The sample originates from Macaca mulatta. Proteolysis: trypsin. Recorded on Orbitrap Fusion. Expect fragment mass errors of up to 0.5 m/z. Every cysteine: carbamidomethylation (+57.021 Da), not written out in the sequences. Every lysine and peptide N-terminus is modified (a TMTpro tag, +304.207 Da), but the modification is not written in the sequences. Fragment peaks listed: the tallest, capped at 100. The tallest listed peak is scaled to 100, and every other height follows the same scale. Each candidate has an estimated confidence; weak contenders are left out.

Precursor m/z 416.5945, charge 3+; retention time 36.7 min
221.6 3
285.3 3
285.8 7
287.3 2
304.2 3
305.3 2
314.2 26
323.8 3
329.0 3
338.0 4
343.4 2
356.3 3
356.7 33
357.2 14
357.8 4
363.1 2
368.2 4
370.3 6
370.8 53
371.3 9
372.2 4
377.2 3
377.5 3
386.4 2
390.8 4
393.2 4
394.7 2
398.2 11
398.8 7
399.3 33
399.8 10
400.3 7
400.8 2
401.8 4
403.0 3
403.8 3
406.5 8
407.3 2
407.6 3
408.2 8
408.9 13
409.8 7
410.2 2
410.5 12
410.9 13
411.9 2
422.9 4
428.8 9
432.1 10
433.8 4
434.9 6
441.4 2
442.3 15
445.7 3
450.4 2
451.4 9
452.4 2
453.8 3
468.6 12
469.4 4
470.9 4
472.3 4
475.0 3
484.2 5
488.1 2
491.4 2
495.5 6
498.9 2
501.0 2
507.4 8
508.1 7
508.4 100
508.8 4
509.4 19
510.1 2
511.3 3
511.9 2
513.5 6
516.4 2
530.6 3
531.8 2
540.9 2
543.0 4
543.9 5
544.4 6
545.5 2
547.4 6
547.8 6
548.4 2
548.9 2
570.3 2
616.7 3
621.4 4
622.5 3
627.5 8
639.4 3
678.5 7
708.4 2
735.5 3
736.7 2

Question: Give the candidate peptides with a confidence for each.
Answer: HAGGLGK
Probability correct: 99%

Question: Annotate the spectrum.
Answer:
451.4  y1
508.4  y2
621.4  y3
678.5  y4
735.5  y5
442.3  b1
570.3  b3
627.5  b4
314.2  b4^2
370.8  b5^2
399.3  b6^2
410.9  parent-H2O^3
452.4  y1 isotope

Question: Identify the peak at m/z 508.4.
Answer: m/z 508.4: y2, the last 2 residues (GK), charge 1+.

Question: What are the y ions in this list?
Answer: y1, y2, y3, y4 and y5.